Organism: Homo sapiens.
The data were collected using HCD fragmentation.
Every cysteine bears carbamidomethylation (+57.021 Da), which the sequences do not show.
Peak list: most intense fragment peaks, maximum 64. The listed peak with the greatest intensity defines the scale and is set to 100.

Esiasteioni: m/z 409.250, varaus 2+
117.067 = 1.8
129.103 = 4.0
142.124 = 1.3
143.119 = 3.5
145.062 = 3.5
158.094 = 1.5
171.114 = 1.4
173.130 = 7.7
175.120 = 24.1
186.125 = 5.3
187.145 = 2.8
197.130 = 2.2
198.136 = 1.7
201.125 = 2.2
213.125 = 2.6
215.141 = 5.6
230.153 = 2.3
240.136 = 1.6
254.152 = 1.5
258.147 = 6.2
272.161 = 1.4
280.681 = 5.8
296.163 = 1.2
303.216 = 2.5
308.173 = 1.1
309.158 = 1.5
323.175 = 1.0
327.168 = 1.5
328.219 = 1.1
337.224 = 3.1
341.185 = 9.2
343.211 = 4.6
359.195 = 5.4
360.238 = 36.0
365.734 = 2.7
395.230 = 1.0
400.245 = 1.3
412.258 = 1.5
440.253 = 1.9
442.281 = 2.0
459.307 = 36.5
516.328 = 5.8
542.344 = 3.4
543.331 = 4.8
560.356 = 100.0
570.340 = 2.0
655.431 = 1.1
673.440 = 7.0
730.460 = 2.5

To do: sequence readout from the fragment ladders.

The neutral mass of the precursor (m/z 409.250, 2+) is 816.485 Da.

y ions in order from the C-terminus, measured from water plus a proton (19.018):
y1 175.120: +156.102 = R
y2 303.216: +128.096 = K
y3 360.238: +57.022 = G
y4 459.307: +99.069 = V
y5 560.356: +101.049 = T
y6 673.440: +113.084 = L/I
y7 730.460: +57.020 = G
Gap from the last y ion to MH+: 87.03 = S

b series, read from the N-terminus, starting from a proton (1.007):
b2 145.062: +144.055 = a gap that could be G + S
b3 258.147: +113.085 = L/I
b4 359.195: +101.048 = T

SGITVGKR matches; calculated mass 816.482 Da. Caveat: nothing in these steps tells L from I.

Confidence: 99%
Fragment assignments:
ion	m/z
a(2)	117.067
internal GI-CO	143.119
b(2)	145.062
y(1)-NH3	158.094
internal GI	171.114
internal TV-CO	173.130
y(1)	175.120
internal GK	186.125
internal IT-CO	187.145
internal IT-H2O	197.130
internal TV	201.125
internal IT	215.141
b(3)-H2O	240.136
internal GIT-H2O	254.152
b(3)	258.147
internal GIT	272.161
y(5)(2+)	280.681
y(2)	303.216
y(6)-H2O(2+)	328.219
y(6)(2+)	337.224
b(4)-H2O	341.185
y(3)-NH3	343.211
b(4)	359.195
y(3)	360.238
y(7)(2+)	365.734
precursor-H2O(2+)	400.245
b(5)-H2O	440.253
y(4)-NH3	442.281
y(4)	459.307
y(5)-H2O	542.344
y(5)-NH3	543.331
y(5)	560.356
y(6)-H2O	655.431
y(6)	673.440
y(7)	730.460